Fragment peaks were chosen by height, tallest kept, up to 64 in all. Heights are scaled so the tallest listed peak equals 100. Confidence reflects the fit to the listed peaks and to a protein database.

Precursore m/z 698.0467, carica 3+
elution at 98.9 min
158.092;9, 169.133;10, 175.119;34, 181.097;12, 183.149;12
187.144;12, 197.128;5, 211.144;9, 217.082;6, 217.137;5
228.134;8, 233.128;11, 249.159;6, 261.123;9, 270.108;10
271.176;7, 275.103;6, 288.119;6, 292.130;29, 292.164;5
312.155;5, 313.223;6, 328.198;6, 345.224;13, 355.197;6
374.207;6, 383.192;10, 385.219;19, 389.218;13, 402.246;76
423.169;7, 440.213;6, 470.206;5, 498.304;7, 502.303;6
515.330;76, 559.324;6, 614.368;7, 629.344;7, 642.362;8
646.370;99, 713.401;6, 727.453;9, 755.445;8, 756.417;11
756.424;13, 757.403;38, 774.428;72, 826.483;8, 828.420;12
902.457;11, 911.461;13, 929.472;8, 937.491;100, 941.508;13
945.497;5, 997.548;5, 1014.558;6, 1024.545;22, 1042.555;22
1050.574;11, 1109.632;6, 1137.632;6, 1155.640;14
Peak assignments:
y1 +R	175.12
y3 +GL	345.22
y4 +G	402.25
y5 +I	515.33
y6 +M	646.37
y7 +Q	774.43
y8 +Y	937.49
y9 +L	1050.57
b2 +LP	211.14
b3 +Y	374.21
b4 +K	502.30
b5 +G	559.32
b7 +PV	755.45
b8 +A	826.48
b9 +D	941.51
b10 +T	1042.56
b11 +L	1155.64
y1-NH3	158.09
y2-NH3	271.18
y3-NH3	328.20
y4-NH3	385.22
y5-NH3	498.30
y6-NH3	629.34
y7-NH3	757.40
b10-H2O	1024.55
b11-H2O	1137.63
a2	183.15
a7	727.45
a10	1014.56
internal PV-CO	169.13
internal PV	197.13
internal DT	217.08
internal IGG	228.13
internal PY-CO	233.13
internal PY	261.12
internal ADT-H2O	270.11
internal ADT	288.12
internal YQ	292.13
internal YK	292.16
internal PVAD	383.19
internal PYK	389.22
internal YQM	423.17
internal PYKGPV	642.36
Rank 1: LPYKGPVADTLYQMIGGLR - 99%
Mods: none; Calculated monoisotopic mass: 2091.1187 Da; Error: -0.2 ppm; Explained intensity: 84%; Cleavages seen: 15 of 18; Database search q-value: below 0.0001; Source protein: Inosine-5'-monophosphate dehydrogenase (guaB, A0A0B6AHX8); Organism: Priestia megaterium; Measured neutral mass: 2091.118 Da; Order taken from the database: L1-P2, P6-V7, G17-L18

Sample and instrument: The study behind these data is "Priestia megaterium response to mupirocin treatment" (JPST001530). Taxonomy: Priestia megaterium NBRC 15308 = ATCC 14581. Conditions of this sample: strain: NBRC 15308 (ATCC 14581). Digested with trypsin. The experiment used Q Exactive as its mass spectrometer.